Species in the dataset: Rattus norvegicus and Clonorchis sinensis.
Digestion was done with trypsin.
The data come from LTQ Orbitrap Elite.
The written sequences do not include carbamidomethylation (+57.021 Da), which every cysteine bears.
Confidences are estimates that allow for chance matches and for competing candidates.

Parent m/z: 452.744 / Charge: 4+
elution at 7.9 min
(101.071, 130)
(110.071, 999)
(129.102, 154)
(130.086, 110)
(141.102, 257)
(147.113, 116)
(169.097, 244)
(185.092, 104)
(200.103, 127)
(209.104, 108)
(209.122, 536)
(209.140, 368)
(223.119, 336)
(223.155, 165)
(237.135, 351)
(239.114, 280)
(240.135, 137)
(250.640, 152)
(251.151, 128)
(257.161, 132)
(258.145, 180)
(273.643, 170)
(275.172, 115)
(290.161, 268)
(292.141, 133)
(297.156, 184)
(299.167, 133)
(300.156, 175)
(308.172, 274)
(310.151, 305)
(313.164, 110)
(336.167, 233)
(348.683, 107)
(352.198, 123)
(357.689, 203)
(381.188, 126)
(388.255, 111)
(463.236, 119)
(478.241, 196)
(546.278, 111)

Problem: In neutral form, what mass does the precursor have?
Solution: Neutral mass = 4 × (m/z − 1.00728) = 1806.947 Da.

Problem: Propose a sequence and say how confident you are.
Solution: HVAHTPAQTPAATHIQK (0.99)

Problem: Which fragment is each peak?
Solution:
147.113 y1
275.172 y2
388.255 y3
237.135 b2
308.172 b3
223.119 b4^2
546.278 b5
273.643 b5^2
357.689 b7^2
129.102 y1-H2O
130.086 y1-NH3
257.161 y2-H2O
258.145 y2-NH3
290.161 b3-H2O
313.164 b6-H2O^2
348.683 b7-H2O^2
463.236 b9-H2O^2
209.140 a2
141.102 internal PA-CO
169.097 internal PA
200.103 internal AQ
209.104 internal AH
223.155 internal HI-CO
239.114 internal HT
240.135 internal PAA
251.151 internal HI
292.141 internal AHT-H2O
297.156 internal PAQ
310.151 internal AHT
336.167 internal HTP
352.198 internal THI
381.188 internal AATH
478.241 internal PAATH
101.071 imm. Q
110.071 imm. H

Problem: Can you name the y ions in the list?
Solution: y1, y2 and y3.